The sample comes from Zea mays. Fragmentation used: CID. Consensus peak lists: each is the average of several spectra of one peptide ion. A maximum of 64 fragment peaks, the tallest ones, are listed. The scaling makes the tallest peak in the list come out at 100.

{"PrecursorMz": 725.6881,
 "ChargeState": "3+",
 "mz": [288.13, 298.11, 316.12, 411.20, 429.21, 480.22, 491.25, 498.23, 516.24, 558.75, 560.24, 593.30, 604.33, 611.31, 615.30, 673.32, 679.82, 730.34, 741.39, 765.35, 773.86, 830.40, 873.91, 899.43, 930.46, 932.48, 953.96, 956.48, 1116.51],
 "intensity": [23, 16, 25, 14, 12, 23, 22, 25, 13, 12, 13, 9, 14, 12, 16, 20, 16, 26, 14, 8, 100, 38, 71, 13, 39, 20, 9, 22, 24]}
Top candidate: EWLSISTELC[Carbamidomethyl]GGTHITNTR (high, 99%)
Elemental formula: C92H147N27O32S; Monoisotopic mass: 2174.0426 Da; Intensity explained: 84%
Peak identities:
288.13 a2
298.11 b2-H2O
316.12 b2
411.20 b3-H2O
429.21 b3
491.25 y4
498.23 b4-H2O
516.24 b4
558.75 y10^2
604.33 y5
611.31 b5-H2O
615.30 y11^2
679.82 y12^2
730.34 y13^2
741.39 y6
765.35 y14-NH3^2
773.86 y14^2
830.40 y15^2
873.91 y16^2
930.46 y17^2
956.48 y9
1116.51 y10